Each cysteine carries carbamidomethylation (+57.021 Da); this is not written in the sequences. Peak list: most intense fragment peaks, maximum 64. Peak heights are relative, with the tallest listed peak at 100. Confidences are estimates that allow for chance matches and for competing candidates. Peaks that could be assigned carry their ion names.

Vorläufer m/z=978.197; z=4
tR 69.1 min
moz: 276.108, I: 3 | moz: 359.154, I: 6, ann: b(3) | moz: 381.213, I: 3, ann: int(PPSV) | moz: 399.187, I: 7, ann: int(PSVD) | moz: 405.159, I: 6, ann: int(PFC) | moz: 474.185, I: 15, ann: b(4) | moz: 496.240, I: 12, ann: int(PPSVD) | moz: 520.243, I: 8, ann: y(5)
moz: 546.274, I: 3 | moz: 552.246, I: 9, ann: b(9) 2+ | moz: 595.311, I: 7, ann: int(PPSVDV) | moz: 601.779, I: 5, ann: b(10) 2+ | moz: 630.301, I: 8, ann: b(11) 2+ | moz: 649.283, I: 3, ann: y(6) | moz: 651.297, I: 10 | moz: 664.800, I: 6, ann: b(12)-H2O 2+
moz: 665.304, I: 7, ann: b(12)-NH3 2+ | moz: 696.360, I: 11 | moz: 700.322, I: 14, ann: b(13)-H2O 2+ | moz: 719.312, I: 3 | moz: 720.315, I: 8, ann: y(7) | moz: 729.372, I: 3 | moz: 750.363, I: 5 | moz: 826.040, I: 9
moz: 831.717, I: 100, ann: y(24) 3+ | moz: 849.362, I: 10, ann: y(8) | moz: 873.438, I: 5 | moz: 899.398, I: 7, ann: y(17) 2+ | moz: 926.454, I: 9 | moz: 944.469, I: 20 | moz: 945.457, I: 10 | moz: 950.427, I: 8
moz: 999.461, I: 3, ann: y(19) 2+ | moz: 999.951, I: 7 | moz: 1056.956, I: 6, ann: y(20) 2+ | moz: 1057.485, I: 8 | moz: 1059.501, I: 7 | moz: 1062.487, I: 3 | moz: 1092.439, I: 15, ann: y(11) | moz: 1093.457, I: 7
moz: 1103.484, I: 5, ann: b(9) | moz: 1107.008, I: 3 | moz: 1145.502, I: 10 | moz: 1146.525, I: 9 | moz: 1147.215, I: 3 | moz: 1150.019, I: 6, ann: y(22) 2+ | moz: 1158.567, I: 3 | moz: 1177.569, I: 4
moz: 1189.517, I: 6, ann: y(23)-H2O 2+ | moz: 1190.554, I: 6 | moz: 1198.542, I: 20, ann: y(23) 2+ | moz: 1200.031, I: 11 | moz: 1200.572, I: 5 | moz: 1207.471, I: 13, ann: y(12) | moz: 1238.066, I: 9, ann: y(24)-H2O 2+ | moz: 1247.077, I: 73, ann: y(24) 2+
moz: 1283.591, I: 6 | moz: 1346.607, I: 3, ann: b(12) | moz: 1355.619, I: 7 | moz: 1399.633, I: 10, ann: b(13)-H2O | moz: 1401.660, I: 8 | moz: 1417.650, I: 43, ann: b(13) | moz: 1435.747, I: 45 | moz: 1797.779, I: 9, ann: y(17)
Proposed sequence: TQEDPKPFCVGSAPPSVDVTPTYTKDGADEAESNDGK, 0.99
Modified residues: only the fixed ones; Chemical formula: C165H253N43O65S; Calculated mass: 3908.7534 Da; Protein match: BCL-6 corepressor (BCOR, Q6W2J9); Protein positions: 917-953; Order not fixed by the main ion series: T1-E3, P5-C9, S16-V17, V19-T20, P21-K25, G27-D29, S33-K37

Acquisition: Organism of origin: Homo sapiens. Conditions of this sample: treatment: SP1 motif DNA; method: label-free; reduction/alkylation: DTT and iodoacetamide. Cleavage enzyme: trypsin. Fragmentation: HCD.